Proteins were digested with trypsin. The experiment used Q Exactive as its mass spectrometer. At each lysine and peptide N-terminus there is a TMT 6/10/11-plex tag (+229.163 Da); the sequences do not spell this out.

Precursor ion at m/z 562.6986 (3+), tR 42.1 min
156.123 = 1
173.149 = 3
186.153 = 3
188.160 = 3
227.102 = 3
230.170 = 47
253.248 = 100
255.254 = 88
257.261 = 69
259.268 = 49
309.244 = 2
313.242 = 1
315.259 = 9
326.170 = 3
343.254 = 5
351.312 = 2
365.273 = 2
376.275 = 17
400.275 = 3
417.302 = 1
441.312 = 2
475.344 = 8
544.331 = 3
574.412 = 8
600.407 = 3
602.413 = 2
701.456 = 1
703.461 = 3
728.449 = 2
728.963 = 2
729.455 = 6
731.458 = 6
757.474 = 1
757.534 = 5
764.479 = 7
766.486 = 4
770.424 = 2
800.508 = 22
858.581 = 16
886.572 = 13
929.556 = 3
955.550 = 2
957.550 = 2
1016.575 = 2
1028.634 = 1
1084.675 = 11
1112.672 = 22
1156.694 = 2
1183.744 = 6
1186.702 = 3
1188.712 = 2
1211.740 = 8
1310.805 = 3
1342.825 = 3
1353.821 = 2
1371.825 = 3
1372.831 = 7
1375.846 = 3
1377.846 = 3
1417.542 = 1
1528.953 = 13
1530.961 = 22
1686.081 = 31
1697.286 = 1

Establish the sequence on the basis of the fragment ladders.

The neutral mass calculated from the precursor m/z 562.6986 and charge 3+ is 1685.074 Da.

From a start of water plus a proton (19.018), the y ions read from the C-terminal end:
y1 376.275: +357.257 = K(+229.16)
y2 475.344: +99.069 = V
y3 574.412: +99.068 = V
y4 703.461: +129.049 = E
y5 800.508: +97.047 = P
y6 929.556: +129.048 = E
Beyond the last y ion, up to the whole peptide (MH+): 756.53 = a gap of unknown composition

Beginning at a proton (1.007), read the b ions from the N-terminus:
b1 343.254: +342.247 = L/I with the terminal +229.16
b2 400.275: +57.021 = G
b3 757.534: +357.259 = K(+229.16)
b4 886.572: +129.038 = E
b6 1112.672: +226.100 = maybe E + P; order not shown
b7 1211.740: +99.068 = V
b8 1310.805: +99.065 = V
What remains between the final b ion and the whole peptide (MH+, less water)? 357.27 = K(+229.16)

The matched peptide is IGKEPEVVK, calculated mass 1685.070 Da. These steps cannot tell L from I.

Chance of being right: 99%
What each peak is:
ion	m/z
intact tag	230.170
a1	315.259
b1	343.254
y1	376.275
b2	400.275
y2	475.344
y3	574.412
y4	703.461
b3	757.534
y5	800.508
a4	858.581
b4	886.572
y6	929.556
a6	1084.675
b6	1112.672
a7	1183.744
b7	1211.740
b8	1310.805
p	1686.081